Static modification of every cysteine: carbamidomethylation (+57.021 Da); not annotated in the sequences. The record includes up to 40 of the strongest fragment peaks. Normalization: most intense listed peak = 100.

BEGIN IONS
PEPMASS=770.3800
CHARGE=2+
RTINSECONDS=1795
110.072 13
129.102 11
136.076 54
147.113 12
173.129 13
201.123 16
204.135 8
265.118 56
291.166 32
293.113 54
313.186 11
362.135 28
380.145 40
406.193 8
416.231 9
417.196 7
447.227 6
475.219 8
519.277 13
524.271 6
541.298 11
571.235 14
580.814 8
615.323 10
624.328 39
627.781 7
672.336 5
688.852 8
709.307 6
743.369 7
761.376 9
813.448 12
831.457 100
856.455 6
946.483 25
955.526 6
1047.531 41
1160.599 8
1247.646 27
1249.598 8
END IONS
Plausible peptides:
  YESLTDPSKLDSGK (prob. 99%)
PTMs: none; Chemical formula: C66H106N16O26; Theoretical neutral mass: 1538.7464 Da; Error: -0.6 ppm; Bond coverage: 11 of 13; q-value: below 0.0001; Observed mass: 1538.745 Da
What each peak is: 129.10 is y1-H2O, 136.08 is imm Y, 147.11 is y1, 173.13 is internal SL-CO, 201.12 is internal SL, 204.14 is y2, 265.12 is a2, 291.17 is y3, 293.11 is b2, 313.19 is internal PSK, 362.14 is b3-H2O, 380.15 is b3, 406.19 is y4, 416.23 is y8(2+), 417.20 is internal SLTD, 475.22 is b4-H2O, 519.28 is y5, 524.27 is y10(2+), 541.30 is internal PSKLD, 580.81 is y11(2+), 615.32 is y12-H2O(2+), 624.33 is y12(2+), 688.85 is y13(2+), 709.31 is b6, 761.38 is prec-H2O(2+), 813.45 is y8-H2O, 831.46 is y8, 946.48 is y9, 1047.53 is y10, 1247.65 is y12, 1249.60 is b11

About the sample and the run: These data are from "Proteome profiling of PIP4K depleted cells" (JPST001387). Organism(s): Homo sapiens. Conditions of this sample: strain: U2OS; material: cells. Protease used: trypsin. Analysis was carried out on Q Exactive.